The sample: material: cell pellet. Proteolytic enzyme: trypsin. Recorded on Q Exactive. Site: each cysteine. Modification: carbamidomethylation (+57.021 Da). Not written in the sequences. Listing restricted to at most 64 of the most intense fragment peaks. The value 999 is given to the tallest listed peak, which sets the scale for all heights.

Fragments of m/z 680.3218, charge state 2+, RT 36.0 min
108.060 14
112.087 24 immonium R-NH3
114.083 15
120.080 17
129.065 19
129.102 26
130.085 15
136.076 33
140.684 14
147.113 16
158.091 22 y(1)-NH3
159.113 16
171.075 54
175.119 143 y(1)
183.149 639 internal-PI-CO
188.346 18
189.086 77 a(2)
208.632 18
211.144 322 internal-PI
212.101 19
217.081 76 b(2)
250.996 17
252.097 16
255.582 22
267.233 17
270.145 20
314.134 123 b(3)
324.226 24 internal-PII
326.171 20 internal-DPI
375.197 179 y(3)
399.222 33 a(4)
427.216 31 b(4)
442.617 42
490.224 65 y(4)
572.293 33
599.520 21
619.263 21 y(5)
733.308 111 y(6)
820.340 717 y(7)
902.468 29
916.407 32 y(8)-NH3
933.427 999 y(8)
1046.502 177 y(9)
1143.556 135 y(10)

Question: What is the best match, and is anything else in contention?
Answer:
1. TDPIISNEDAER (0.99)

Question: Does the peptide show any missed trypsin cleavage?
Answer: No, none.